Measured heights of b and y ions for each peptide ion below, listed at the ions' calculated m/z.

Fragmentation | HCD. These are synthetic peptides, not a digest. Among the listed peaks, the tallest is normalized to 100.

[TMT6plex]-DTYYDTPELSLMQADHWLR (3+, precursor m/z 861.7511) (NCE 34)
175.119 17 y1
288.203 12 y2
306.174 7 y4++
345.197 8 b1
446.245 9 b2
474.282 13 y3
528.756 13 y8++
609.308 23 b3
611.341 55 y4
628.814 14 y10++
685.356 7 y11++
726.368 10 y5
772.371 25 b4
797.405 32 y6
798.404 25 y13++
887.398 79 b5
925.464 41 y7
988.446 100 b6
1056.504 53 y8
1169.588 22 y9
1214.542 40 b8
1256.620 35 y10
1369.704 10 y11

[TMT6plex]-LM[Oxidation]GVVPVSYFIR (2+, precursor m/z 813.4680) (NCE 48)
175.119 100 y1
288.203 16 y2
343.254 60 b1
435.271 11 y3
490.290 6 b2
547.311 12 b3
598.335 13 y4
646.380 19 b4
685.367 7 y5
745.448 15 b5
784.435 2 y6
881.488 16 y7
980.556 4 y8
1079.625 2 y9
1136.646 8 y10
1191.665 2 b9

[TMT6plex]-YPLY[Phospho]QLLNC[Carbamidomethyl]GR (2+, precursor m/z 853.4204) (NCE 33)
175.119 8 y1
232.140 5 y2
392.171 6 y3
393.234 100 b1
506.214 12 y4
603.370 5 b3
619.298 8 y5
657.307 16 y10++
732.382 4 y6
846.400 3 b4
860.441 5 y7
974.459 8 b5
1087.543 8 b6
1103.470 4 y8
1200.627 9 b7
1313.607 73 y10

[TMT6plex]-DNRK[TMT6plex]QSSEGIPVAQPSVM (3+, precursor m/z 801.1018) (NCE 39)
150.058 15 y1
249.127 14 y2
336.159 2 y3
345.197 16 b1
433.212 10 y4
486.803 2 b4++
550.832 3 b5++
594.349 4 b6++
615.341 11 b3
637.865 5 b7++
702.386 31 b8++
730.897 100 b9++
787.439 51 b10++
835.965 14 b11++
885.499 14 b12++
921.018 6 b13++
985.047 3 b14++
1274.722 1 b7
1403.764 1 b8
1460.786 4 b9
1573.870 2 b10

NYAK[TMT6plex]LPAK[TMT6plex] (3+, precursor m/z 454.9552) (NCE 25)
272.686 24 y3++
278.114 14 b2
329.228 2 y4++
349.151 5 b3
353.708 39 b4++
376.276 11 y1
410.250 6 b5++
447.313 9 y2
458.776 1 b6++
507.857 13 y5++
543.376 27 y6++
544.366 100 y3
657.450 9 y4
706.409 9 b4
819.493 8 b5

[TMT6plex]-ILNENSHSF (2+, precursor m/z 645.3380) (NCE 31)
166.086 2 y1
253.118 5 y2
343.254 10 b1
390.177 15 y3
456.338 7 b2
477.209 4 y4
519.282 32 b7++
562.799 50 b8++
570.381 10 b3
591.252 3 y5
699.424 23 b4
813.467 41 b5
834.338 1 y7
900.499 100 b6
947.422 3 y8
1037.558 3 b7

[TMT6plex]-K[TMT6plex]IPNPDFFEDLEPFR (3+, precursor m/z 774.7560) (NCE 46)
175.119 60 y1
294.218 88 b1++
322.187 6 y2
350.760 39 b2++
399.286 4 b3++
419.240 100 y3
456.308 45 b4++
504.834 8 b5++
548.283 8 y4
562.347 73 b6++
587.428 78 b1
635.882 10 b7++
661.367 69 y5
700.512 19 b2
773.937 1 b9++
776.394 19 y6
831.451 4 b10++
905.436 10 y7
911.608 10 b4
1052.505 9 y8
1123.688 4 b6
1199.573 18 y9
1314.600 5 y10
1411.653 7 y11
1622.749 3 y13

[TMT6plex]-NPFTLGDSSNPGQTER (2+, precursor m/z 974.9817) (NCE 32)
175.119 22 y1
344.213 100 b1
441.266 6 b2
588.334 17 b3
687.342 22 y6
689.382 17 b4
802.466 11 b5
974.514 28 b7
1090.476 6 y10
1147.497 28 y11
1260.582 11 y12
1262.621 17 b10
1361.629 17 y13
1605.750 39 y15

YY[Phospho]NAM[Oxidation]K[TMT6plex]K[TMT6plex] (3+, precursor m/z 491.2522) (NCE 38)
367.270 65 y2++
376.276 60 y1
407.100 71 b2
440.788 44 y3++
476.307 47 y4++
521.143 30 b3
533.328 100 y5++
592.180 8 b4
654.843 33 y6++

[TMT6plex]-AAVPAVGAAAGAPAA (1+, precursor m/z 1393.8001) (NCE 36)
258.145 8 y3
301.207 23 b1
372.244 83 b2
471.313 100 b3
568.366 4 b4
639.403 24 b5
738.471 15 b6
795.493 11 b7
866.530 11 b8
937.567 8 b9
1008.604 4 b10
1065.625 8 b11
1136.662 2 b12

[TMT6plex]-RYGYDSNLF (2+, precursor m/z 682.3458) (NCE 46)
166.086 21 y1
279.170 3 y2
385.213 5 b4++
386.271 16 b1
442.727 100 b5++
486.243 8 b6++
543.264 9 b7++
549.335 2 b2
606.356 7 b3
769.419 11 b4
884.446 47 b5
971.478 7 b6
1085.521 12 b7

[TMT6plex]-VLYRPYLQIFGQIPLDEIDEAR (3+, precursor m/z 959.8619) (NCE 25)
246.156 3 y2
375.199 2 y3
511.305 1 b6++
529.262 12 y9++
567.847 3 b7++
585.804 2 y10++
603.310 1 y5
631.877 14 b8++
688.419 23 b9++
732.352 3 y6
751.878 2 y13++
761.487 3 b4
761.953 18 b10++
790.464 7 b11++
847.379 2 y7
854.493 31 b12++
911.035 66 b13++
959.561 100 b14++
1016.103 1 b15++
1057.516 62 y9
1059.049 1 y18++
1073.617 2 b16++
1134.687 2 b7
1170.600 7 y10
1194.680 1 b18++
1252.194 2 b19++
1262.746 3 b8
1298.659 2 y11
1316.715 2 b20++
1355.680 10 y12
1375.830 3 b9
1502.749 8 y13
1821.062 2 b13

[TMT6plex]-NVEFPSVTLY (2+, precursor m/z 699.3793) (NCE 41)
182.081 5 y1
295.165 3 y2
344.213 15 b1
443.282 19 b2
572.324 100 b3
719.393 86 b4
816.445 5 b5
903.477 24 b6
1002.546 3 b7
1103.593 1 b8